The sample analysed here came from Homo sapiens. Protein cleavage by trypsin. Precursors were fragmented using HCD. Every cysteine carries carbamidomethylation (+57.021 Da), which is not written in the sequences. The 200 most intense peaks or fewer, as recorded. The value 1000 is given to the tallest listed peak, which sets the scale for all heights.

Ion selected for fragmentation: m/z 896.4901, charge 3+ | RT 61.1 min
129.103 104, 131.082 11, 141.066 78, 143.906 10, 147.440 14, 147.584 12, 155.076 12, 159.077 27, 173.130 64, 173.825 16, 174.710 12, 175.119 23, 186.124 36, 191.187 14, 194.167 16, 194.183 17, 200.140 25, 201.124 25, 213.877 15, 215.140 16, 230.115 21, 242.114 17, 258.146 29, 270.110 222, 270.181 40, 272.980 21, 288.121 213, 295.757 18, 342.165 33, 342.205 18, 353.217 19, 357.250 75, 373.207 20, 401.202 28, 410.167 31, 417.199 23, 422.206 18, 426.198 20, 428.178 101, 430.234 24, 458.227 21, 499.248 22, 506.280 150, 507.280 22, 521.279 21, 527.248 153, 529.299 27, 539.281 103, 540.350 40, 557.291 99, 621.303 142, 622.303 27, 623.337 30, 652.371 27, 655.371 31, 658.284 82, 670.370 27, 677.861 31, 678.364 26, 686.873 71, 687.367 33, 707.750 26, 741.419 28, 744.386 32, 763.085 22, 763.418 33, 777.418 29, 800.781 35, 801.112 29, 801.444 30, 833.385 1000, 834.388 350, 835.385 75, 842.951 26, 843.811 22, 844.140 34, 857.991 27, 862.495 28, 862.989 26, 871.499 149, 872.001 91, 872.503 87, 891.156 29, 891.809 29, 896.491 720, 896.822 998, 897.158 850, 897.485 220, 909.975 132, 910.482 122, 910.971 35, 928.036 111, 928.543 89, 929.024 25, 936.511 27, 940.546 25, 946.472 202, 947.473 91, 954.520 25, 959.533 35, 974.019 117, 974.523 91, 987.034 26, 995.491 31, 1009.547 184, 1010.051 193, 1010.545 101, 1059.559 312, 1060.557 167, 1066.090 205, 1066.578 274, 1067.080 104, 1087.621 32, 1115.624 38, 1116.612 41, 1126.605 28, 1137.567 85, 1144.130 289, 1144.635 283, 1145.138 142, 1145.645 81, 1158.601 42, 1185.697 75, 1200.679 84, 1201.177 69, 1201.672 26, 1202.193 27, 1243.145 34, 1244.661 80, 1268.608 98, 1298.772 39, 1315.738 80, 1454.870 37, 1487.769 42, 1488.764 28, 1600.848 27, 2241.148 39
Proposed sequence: GTEIGVLAKAFIDQGKLIPDDVMTR - high, 99%
Modified residues: none
Theoretical neutral mass: 2686.4364 Da
Mass error: +4.5 ppm
Bonds covered: 19 of 24
Order taken from the database: G1-T2, G15-K16, P19-D20, V22-T24
Fragment ions: 131.082 a2 | 141.066 b2-H2O | 159.077 b2 | 175.119 y1 | 186.124 GK internal | 200.140 AK internal | 270.110 b3-H2O | 270.181 IGV internal | 288.121 b3 | 373.207 a4 | 401.202 b4 | 417.199 y7^2+ | 430.234 a5 | 458.227 b5 | 506.280 y4 | 507.280 y4 isotope | 521.279 y9-H2O^2+ | 529.299 a6 | 539.281 b6-H2O | 557.291 b6 | 621.303 y5 | 622.303 y5 isotope | 652.371 b7-H2O | 670.370 b7 | 677.861 y12-H2O^2+ | 678.364 y12-H2O^2+ isotope | 686.873 y12^2+ | 741.419 b8 | 744.386 y13^2+ | 800.781 y22^3+ | 801.112 y22^3+ isotope | 801.444 y22^3+ 2nd isotope | 833.385 y7 | 834.388 y7 isotope | 835.385 y7 2nd isotope | 862.495 b17-H2O^2+ | 862.989 b17-H2O^2+ isotope | 871.499 b17^2+ | 872.001 b17^2+ isotope | 872.503 b17^2+ 2nd isotope | 896.491 prec^3+ | 896.822 prec^3+ isotope | 897.158 prec^3+ 2nd isotope | 897.485 prec^3+ 3rd isotope | 909.975 y16^2+ | 910.482 y16^2+ isotope | 928.036 b18^2+ | 928.543 b18^2+ isotope | 940.546 b10 | 946.472 y8 | 947.473 y8 isotope | 974.019 y17^2+ | 974.523 y17^2+ isotope | 1009.547 y18^2+ | 1010.051 y18^2+ isotope | 1010.545 y18^2+ 2nd isotope | 1059.559 y9 | 1060.557 y9 isotope | 1066.090 y19^2+ | 1087.621 b11 | 1115.624 y20^2+ | 1144.130 y21^2+ | 1144.635 y21^2+ isotope | 1145.138 y21^2+ 2nd isotope | 1145.645 y21^2+ 3rd isotope | 1200.679 y22^2+ | 1201.177 y22^2+ isotope | 1201.672 y22^2+ 2nd isotope | 1244.661 y11 | 1315.738 b13 | 1487.769 y13 | 1488.764 y13 isotope | 1600.848 y14